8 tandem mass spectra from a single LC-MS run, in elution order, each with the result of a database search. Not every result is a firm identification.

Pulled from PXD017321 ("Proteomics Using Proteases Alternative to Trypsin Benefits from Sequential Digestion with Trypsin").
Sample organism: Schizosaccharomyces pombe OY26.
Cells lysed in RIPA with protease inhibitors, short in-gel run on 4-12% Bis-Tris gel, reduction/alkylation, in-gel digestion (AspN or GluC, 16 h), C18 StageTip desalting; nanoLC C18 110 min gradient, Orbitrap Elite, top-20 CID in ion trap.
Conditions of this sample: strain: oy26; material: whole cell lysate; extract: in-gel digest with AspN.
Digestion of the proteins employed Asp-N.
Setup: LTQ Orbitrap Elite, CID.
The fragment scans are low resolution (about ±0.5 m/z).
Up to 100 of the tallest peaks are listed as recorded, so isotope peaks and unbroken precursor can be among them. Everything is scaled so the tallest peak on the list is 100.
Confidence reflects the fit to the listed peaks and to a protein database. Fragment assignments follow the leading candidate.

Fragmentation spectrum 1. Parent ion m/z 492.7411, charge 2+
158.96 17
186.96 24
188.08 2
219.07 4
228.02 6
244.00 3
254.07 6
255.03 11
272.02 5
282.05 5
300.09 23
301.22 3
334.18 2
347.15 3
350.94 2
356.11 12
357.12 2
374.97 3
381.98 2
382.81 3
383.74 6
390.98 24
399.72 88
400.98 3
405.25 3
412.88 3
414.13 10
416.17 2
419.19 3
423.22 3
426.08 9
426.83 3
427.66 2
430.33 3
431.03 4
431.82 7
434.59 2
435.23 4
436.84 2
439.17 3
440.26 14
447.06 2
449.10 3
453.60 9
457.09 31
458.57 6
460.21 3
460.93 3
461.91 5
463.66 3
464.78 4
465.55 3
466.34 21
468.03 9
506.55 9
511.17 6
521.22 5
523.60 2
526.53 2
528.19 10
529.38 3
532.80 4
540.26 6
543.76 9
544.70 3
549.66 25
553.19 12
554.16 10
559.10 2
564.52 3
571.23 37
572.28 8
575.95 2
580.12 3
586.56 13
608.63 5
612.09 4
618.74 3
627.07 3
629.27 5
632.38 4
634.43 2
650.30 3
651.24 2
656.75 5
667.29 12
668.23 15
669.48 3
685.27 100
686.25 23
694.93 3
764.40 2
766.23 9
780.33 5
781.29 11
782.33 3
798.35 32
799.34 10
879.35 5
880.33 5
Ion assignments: 219.07 y2; 356.11 y3; 457.09 y4; 571.23 y5; 685.27 y6; 798.35 y7; 399.72 y7++; 186.96 b2; 300.09 b3; 414.13 b4; 528.19 b5; 629.27 b6; 766.23 b7; 879.35 b8; 440.26 b8++; 439.17 y4-H2O; 553.19 y5-H2O; 667.29 y6-H2O; 668.23 y6-NH3; 780.33 y7-H2O; 781.29 y7-NH3; 282.05 b3-H2O; 511.17 b5-NH3; 158.96 a2; 357.12 y3 isotope; 529.38 b5 isotope; 572.28 y5 isotope; 686.25 y6 isotope; 782.33 y7-NH3 isotope; 799.34 y7 isotope
Best match: DALNNTHLS
Match probability: 0.99
Not ruled out: none in contention
Molecular formula: C40H65N13O16; Backbone bonds with an ion: 7 of 8; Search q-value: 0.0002; Order not shown by the fragments: D1-A2

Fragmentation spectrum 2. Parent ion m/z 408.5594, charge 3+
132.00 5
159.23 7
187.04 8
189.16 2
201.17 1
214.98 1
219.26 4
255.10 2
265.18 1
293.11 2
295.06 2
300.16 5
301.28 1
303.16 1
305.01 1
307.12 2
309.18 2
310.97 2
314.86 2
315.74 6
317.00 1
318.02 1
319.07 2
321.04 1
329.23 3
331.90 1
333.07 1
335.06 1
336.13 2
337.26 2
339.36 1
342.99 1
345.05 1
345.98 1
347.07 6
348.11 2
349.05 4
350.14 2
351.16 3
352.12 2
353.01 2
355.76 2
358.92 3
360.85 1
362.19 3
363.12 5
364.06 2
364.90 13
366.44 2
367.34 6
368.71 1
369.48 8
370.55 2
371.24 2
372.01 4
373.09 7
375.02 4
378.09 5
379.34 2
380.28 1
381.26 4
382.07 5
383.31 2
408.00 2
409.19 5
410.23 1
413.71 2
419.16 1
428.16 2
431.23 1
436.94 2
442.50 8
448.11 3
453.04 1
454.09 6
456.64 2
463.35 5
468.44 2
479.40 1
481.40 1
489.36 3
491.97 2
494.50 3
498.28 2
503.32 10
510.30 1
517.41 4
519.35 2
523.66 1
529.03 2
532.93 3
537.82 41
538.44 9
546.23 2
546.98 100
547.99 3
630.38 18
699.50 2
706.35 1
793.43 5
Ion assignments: 132.00 y1; 382.07 y3; 519.35 y10++; 187.04 b2; 300.16 b3; 503.32 b10++; 546.98 b11++; 537.82 b11-H2O++
Best match: DALKKASAGYSL
Match probability: 0.99
Not ruled out: none in contention
Molecular formula: C54H90N14O18; Backbone bonds with an ion: 5 of 11; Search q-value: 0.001; Order not shown by the fragments: D1-A2, K4-G9

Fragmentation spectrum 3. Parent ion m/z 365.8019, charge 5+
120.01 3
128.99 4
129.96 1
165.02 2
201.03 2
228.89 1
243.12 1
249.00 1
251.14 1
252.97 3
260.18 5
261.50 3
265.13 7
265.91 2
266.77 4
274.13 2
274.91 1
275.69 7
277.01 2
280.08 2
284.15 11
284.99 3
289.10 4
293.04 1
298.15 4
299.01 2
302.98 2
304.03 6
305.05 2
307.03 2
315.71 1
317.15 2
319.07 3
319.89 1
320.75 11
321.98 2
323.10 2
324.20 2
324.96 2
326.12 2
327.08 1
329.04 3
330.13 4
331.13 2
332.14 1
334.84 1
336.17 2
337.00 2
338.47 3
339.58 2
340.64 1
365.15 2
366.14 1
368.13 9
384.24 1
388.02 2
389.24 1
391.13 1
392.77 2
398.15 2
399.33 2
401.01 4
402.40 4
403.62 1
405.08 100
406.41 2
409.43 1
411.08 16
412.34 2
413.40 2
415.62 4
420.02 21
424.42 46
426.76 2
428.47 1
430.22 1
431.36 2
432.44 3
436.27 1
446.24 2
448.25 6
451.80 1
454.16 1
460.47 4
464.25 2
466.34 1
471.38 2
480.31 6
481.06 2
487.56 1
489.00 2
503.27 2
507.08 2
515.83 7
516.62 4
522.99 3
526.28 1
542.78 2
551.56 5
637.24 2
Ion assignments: 320.75 y9+++; 368.13 y11+++; 411.08 y12+++; 405.08 y12-H2O+++; 120.01 imm. F
Best match: MKSTFEAAGRVAKGMLK
Match probability: 0.99
Not ruled out: none in contention
Molecular formula: C79H137N23O22S2; Backbone bonds with an ion: 3 of 16; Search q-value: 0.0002; Order not shown by the fragments: M1-F5, G9-K17

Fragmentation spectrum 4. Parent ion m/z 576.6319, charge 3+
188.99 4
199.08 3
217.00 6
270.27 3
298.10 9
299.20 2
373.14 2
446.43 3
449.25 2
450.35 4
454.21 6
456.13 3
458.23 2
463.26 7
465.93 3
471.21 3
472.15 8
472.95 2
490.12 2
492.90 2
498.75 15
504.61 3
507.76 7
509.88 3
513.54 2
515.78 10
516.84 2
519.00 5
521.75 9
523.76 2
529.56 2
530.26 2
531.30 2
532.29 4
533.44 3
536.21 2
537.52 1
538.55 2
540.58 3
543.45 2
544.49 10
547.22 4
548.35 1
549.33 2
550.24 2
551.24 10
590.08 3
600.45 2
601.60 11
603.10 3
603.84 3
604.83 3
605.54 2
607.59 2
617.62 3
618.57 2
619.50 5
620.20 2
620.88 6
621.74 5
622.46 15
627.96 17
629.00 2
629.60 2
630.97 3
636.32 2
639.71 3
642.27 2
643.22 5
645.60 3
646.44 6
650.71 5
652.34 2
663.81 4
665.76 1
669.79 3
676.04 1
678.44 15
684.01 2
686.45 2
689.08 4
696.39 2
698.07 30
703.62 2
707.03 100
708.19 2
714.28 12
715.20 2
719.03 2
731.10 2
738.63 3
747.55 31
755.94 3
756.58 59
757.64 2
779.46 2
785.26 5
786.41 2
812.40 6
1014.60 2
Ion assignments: 551.24 y5; 714.28 y6; 785.26 y7; 471.21 y8++; 521.75 y9++; 627.96 y11++; 678.44 y12++; 707.03 y13++; 756.58 y14++; 472.15 b9++; 1014.60 b10; 747.55 b14++; 698.07 y13-H2O++; 199.08 b2-H2O; 298.10 b3-H2O; 715.20 y6 isotope; 786.41 y7 isotope
Best match: DTVGTLVTRAYTSKES
Match probability: 0.99
Not ruled out: none in contention
Molecular formula: C73H122N20O28; Backbone bonds with an ion: 10 of 15; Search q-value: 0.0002; Order not shown by the fragments: D1-T2, L6-V7, T12-K14, E15-S16

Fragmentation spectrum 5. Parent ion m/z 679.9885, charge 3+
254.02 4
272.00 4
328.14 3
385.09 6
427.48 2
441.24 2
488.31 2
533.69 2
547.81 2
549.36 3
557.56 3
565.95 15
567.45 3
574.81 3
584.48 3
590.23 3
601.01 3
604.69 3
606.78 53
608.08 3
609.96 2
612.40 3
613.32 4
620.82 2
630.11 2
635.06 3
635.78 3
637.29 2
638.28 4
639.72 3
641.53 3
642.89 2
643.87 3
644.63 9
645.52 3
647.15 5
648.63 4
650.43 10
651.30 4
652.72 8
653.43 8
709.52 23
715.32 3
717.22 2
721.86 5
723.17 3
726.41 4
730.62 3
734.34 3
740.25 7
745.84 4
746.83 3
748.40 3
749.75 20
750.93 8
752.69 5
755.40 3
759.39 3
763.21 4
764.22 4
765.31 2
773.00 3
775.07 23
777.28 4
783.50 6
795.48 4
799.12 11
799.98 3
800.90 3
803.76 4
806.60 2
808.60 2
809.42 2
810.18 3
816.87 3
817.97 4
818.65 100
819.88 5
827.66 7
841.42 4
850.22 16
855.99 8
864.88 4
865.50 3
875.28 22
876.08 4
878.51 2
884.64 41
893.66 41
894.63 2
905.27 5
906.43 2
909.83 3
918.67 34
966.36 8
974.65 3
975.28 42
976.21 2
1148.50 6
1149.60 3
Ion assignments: 1148.50 y10; 709.52 y12++; 775.07 y13++; 818.65 y14++; 875.28 y15++; 918.67 y16++; 734.34 b7; 850.22 b15++; 893.66 b16++; 975.28 b17++; 650.43 b17+++; 565.95 y10-H2O++; 884.64 b16-H2O++; 966.36 b17-H2O++ or b17-NH3++; 1149.60 y10 isotope
Best match: DSSISMLRPDERPDVSYA
Match probability: 0.99
Not ruled out: none in contention
Molecular formula: C85H136N24O32S; Backbone bonds with an ion: 10 of 17; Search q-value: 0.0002; Order not shown by the fragments: D1-S2, P9-V15

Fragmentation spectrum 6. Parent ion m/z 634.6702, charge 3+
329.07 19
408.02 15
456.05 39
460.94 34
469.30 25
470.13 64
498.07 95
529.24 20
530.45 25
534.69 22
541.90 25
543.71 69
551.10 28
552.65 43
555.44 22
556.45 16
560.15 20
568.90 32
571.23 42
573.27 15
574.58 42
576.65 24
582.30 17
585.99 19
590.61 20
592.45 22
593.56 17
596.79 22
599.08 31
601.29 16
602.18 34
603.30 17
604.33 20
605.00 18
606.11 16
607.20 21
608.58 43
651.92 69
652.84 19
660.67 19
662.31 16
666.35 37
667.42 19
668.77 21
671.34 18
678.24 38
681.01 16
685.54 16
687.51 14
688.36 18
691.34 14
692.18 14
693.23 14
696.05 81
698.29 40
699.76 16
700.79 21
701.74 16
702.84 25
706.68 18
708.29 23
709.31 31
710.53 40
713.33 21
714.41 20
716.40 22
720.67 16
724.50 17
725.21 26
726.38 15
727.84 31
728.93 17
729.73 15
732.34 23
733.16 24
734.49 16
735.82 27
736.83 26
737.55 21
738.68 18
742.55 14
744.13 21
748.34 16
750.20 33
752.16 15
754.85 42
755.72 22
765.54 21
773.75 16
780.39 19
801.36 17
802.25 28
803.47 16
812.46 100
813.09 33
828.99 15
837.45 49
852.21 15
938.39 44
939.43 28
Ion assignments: 750.20 y6; 582.30 y9++; 688.36 y11++; 837.45 y14++; 698.29 b12++; 754.85 b13++; 812.46 b14++; 574.58 b15+++
Best match: DLAVQVIKRELENDPY
Match probability: 0.99
Not ruled out: none in contention
Molecular formula: C84H136N22O28; Backbone bonds with an ion: 8 of 15; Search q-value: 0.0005; Order not shown by the fragments: D1-L2, A3-Q5, V6-I7, K8-E10, L11-E12

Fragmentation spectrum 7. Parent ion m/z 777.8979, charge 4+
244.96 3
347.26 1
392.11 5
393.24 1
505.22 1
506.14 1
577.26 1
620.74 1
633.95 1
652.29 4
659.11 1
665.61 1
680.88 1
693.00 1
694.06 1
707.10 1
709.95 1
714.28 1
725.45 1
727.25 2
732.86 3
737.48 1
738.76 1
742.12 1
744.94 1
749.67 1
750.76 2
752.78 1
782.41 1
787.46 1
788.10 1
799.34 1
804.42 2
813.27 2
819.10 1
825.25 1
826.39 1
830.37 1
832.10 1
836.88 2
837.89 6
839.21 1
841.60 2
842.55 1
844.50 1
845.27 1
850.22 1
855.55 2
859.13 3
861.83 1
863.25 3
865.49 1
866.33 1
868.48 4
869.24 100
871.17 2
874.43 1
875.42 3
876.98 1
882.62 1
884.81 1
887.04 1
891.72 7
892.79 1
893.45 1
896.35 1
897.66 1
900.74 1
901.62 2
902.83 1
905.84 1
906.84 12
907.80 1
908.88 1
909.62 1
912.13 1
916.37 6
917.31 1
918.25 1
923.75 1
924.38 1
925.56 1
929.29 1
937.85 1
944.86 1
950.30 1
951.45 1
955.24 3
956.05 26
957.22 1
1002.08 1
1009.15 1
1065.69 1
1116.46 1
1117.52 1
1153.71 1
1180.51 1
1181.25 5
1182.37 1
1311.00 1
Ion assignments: 804.42 y7; 869.24 y22+++; 392.11 b3; 906.84 y23+++ or b23-H2O+++; 393.24 b3 isotope
Best match: DEFIPIFSEVDRIAFHKFLSENTKPE
Match probability: 0.60
Not ruled out: none in contention

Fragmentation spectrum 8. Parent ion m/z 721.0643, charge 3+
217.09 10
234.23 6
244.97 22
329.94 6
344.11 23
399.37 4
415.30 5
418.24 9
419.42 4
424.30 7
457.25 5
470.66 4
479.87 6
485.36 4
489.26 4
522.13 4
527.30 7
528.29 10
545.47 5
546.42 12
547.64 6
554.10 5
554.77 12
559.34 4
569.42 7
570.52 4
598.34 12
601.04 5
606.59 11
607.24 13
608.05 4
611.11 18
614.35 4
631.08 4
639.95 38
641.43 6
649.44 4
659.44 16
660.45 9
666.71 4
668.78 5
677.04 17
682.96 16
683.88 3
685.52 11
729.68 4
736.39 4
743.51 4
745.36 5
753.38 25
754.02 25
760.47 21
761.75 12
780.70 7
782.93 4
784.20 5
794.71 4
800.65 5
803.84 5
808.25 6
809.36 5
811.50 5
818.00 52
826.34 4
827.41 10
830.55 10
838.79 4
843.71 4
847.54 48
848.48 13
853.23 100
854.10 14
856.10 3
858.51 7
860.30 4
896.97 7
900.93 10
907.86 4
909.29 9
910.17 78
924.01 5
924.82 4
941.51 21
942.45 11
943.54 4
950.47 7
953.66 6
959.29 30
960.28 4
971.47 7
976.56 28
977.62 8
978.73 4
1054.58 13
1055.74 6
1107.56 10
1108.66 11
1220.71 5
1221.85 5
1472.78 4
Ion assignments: 234.23 y2; 418.24 y4; 546.42 y5; 659.44 y6; 760.47 y7; 847.54 y8; 424.30 y8++; 976.56 y9; 1107.56 y10; 554.77 y10++; 1220.71 y11; 611.11 y11++; 753.38 y14++; 853.23 y16++; 959.29 y18++; 639.95 y18+++; 682.96 y19+++; 244.97 b2; 344.11 b3; 457.25 b4; 528.29 b5; 941.51 b9; 1054.58 b10; 641.43 y6-H2O; 830.55 y8-NH3; 217.09 a2 or y2-NH3; 660.45 y6 isotope; 848.48 y8 isotope; 942.45 b9 isotope; 977.62 y9 isotope; 1055.74 b10 isotope
Best match: DEVIAKGLDIMESTLKALSK
Match probability: 0.99
Not ruled out: none in contention
Molecular formula: C94H165N23O32S; Backbone bonds with an ion: 15 of 19; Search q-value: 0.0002; Order not shown by the fragments: G7-D9, A17-L18, S19-K20